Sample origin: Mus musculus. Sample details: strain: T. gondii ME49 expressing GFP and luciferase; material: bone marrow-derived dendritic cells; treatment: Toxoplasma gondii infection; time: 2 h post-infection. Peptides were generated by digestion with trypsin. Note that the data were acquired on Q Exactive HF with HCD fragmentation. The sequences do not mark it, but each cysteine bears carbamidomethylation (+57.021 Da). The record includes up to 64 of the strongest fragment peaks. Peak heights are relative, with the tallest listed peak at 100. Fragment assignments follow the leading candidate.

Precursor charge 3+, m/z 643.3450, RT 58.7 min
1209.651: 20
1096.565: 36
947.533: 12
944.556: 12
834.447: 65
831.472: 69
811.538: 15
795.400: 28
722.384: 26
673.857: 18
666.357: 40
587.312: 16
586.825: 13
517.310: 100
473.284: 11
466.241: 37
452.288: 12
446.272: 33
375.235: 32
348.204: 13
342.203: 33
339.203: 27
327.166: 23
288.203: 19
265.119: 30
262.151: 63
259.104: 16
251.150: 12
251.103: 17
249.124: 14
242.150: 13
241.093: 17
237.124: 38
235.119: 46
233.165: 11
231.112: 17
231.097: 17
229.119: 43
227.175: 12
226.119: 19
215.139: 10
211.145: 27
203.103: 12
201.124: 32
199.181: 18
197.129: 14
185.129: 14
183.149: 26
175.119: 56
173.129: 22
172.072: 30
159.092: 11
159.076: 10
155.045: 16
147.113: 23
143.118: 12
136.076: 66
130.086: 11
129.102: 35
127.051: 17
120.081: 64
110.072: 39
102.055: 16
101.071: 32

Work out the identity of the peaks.
175.12 (y(1) +R), 466.24 (y(3) +YQ), 666.36 (y(5) +SI), 795.40 (y(6) +E), 1096.57 (y(9) +STL), 1209.65 (y(10) +I), 673.86 (y(11)(2+) +H), 722.38 (y(12)(2+) +P), 172.07 (b(2) +GN), 259.10 (b(3) +S), 155.05 (b(2)-NH3), 241.09 (b(3)-H2O), 231.11 (a(3)), 348.20 (LPH internal), 101.07 (imm(Q)), 102.06 (imm(E)), 110.07 (imm(H)), 136.08 (imm(Y))

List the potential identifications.
#1 GNSILPHISTLESIYQR | confident
Another precursor seems to contribute: LPQLPITNFSR (2+), giving 211.15 (b(2)), 262.15 (y(2)), 339.20 (b(3)), 452.29 (b(4)), 834.45 (y(7)), 947.53 (y(8))